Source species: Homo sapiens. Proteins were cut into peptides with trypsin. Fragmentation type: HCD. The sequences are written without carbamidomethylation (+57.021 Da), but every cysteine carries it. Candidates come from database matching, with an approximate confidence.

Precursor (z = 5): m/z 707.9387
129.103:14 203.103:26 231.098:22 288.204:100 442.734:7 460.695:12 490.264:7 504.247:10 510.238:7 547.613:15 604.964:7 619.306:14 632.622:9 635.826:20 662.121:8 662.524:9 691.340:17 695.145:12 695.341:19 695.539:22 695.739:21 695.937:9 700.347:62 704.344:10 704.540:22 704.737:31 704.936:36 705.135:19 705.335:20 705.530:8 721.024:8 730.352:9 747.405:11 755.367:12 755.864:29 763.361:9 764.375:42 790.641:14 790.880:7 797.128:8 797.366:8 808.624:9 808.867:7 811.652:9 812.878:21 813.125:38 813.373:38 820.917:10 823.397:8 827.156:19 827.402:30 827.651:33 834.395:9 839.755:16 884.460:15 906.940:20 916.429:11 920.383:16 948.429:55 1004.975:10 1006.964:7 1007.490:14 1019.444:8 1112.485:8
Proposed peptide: TEM[Oxidation]GNKNEVNDKFSIGDLQEEEKHKESDLR (strong)
Modified residues: oxidation on M3
Elemental formula: C146H235N43O57S
Precursor mass error: +1.1 ppm
Share of listed intensity explained: 65%
Protein: MAP3K12-binding inhibitory protein 1 (MBIP, Q9NS73)
Residues: 107-136
Protein's organism: Homo sapiens
Assigned peaks: a2 at 203.10, b2 at 231.10, y2 at 288.20, y7++ at 442.73, b8++ at 460.70, y4 at 490.26, y13+++ at 547.61, y15+++ at 604.96, y5 at 619.31, b17+++ at 632.62, y10++ at 635.83, y11-H2O++ at 691.34, p-CH4SO^5 at 695.15, p-CH4SO^5 isotope at 695.34, p-CH4SO^5 2nd isotope at 695.54, p-CH4SO^5 3rd isotope at 695.74, y11++ at 700.35, p-H2O^5 at 704.34, p-NH3^5 at 704.54, p-NH3^5 isotope at 704.74, p-NH3^5 2nd isotope at 704.94, p-NH3^5 3rd isotope at 705.14, y6 at 747.41, y12-H2O++ at 755.37, y12-NH3++ at 755.86, y12++ at 764.38, y13++ at 820.92, y21+++ at 839.76, y7 at 884.46, y15++ at 906.94, b8 at 920.38, b17++ at 948.43, b18++ at 1004.98, b9 at 1019.44